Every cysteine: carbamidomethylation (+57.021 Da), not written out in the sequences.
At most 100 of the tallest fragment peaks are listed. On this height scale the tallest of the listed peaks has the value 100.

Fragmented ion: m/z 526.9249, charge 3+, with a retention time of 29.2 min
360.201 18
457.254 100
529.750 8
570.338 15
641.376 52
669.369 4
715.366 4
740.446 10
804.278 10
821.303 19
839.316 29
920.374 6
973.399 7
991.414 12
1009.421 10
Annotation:
* 570.338 = y4
* 641.376 = y5 +A
* 1009.421 = b9
* 920.374 = b8-H2O
* 991.414 = b9-H2O
Match: EEYGQTVMAIFYK 0.60

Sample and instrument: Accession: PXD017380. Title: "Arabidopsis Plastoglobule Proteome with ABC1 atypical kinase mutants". The sample originates from Arabidopsis thaliana. Sample details: strain: Col-0; time: 2.5 weeks growth; medium: soil, 16 hour photoperiod. The sample was digested using trypsin. Note that the instrument was Q Exactive.